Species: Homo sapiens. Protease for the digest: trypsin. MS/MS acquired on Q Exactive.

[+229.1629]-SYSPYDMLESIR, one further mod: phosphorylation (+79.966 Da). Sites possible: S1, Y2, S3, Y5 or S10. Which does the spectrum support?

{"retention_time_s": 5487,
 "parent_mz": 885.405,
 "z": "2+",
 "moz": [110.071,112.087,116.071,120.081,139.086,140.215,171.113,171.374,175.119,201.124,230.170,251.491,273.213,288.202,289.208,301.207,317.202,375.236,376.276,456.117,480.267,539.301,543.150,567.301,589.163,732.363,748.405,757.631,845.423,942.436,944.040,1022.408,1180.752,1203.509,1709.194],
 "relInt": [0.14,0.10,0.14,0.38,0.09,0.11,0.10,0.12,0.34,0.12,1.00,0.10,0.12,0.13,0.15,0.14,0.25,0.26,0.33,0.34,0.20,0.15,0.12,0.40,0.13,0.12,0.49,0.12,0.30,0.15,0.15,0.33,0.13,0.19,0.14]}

b3 at 567.301 and y9 at 1203.509 can be explained by Y5 but not by S3. Y5 fits b2 at 480.267, b3 at 567.301 and y9 at 1203.509; the alternative, Y2, fails to. Take b1 at 317.202, b2 at 480.267 and b3 at 567.301: this evidence fits Y5 and not S1. Localized to Y5: [+229.1629]-SYSPY[+79.9663]DMLESIR.

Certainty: 99%
Peak assignments:
y1	175.119
y2	288.202
y3	375.236
y6	748.405
y9	1203.509
b1	317.202
b2	480.267
b3	567.301
b6	1022.408
y7-H2O	845.423
a1	289.208
a3	539.301
internal SI	201.124
internal PY[+79.9663]D	456.117
internal SPY[+79.9663]D	543.150
imm. R-NH3	112.087
whole tag	230.170